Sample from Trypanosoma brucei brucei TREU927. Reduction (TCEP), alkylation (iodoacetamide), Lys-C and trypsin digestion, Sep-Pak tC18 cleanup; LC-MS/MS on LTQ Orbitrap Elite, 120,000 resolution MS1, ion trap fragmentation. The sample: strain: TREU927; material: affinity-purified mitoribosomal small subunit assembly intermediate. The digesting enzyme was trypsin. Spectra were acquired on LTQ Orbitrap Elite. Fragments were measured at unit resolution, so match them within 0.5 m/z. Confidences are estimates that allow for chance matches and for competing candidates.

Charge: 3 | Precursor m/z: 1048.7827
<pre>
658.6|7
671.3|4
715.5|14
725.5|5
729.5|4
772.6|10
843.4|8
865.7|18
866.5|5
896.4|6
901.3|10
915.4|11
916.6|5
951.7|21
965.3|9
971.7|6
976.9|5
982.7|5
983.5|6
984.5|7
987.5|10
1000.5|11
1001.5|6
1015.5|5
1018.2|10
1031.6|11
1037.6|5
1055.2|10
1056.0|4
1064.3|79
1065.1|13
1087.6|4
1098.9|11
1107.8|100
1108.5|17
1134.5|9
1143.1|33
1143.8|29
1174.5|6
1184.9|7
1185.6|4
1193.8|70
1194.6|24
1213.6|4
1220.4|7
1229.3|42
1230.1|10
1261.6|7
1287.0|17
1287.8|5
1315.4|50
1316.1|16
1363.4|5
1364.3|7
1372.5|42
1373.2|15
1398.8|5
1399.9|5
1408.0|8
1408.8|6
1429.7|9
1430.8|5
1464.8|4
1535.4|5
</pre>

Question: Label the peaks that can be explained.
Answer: {"y22^2": 1107.8, "y21^2": 1064.3, "y24^2": 1193.8, "y27^2": 1315.4, "y28^2": 1372.5, "y25^2": 1229.3, "y23^2": 1143.1, "y18^2": 951.7, "y16^2": 865.7, "y26^2": 1287.0, "y13^2": 715.5, "y7": 915.4, "b11-H2O": 1000.5, "y17^2": 901.3, "b11": 1018.2, "y14^2": 772.6, "y13": 1429.7, "y29^2": 1408.0, "b9-NH3": 843.4, "y11": 1261.6, "y10": 1174.5, "y7 iso1": 916.6, "y13 iso1": 1430.8, "y20^2": 1015.5, "y6": 729.5, "y9": 1087.6, "y30^2": 1464.8}

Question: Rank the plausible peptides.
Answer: SENANGDATASPGATAGENPASSGDWASHMQR
Match confidence: 99%